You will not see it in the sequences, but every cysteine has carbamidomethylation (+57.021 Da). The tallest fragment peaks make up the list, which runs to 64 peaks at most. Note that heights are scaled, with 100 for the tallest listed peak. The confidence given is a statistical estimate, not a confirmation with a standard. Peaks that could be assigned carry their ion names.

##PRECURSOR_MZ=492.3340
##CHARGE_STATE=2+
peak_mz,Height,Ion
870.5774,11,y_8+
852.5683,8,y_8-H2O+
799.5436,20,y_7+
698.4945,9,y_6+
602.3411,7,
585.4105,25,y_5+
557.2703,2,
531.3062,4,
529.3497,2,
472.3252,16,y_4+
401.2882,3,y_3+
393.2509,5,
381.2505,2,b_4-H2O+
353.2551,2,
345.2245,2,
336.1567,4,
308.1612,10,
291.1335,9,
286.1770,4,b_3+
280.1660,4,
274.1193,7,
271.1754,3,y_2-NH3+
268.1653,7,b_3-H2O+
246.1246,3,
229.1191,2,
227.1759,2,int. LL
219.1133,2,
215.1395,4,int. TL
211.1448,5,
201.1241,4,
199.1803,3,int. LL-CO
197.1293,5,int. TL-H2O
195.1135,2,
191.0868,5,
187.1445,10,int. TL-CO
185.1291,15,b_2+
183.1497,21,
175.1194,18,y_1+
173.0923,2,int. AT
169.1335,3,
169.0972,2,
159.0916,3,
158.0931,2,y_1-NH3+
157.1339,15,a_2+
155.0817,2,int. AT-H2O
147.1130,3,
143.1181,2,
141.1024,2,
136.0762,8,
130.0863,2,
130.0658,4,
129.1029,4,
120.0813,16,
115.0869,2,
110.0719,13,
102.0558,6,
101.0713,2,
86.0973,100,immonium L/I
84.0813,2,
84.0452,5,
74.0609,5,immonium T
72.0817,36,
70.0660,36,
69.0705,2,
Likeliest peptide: IATLLALLR (very high, 99%)
PTMs: none | Theoretical neutral mass: 982.6539 Da | Precursor error: -0.5 ppm | Intensity explained: 53% | Backbone bonds with an ion: 7 of 8 | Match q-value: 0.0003 | Residues whose order the peaks leave open: none

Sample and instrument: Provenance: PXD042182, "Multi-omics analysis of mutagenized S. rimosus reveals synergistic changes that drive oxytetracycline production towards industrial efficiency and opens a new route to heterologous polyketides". The sample analysed here came from Streptomyces rimosus subsp. rimosus. Experimental condition: material: cells. For digestion, trypsin was used. Source instrument: Q Exactive HF. Fragment m/z values are singly charged equivalents where a charge could be assigned, and as recorded otherwise.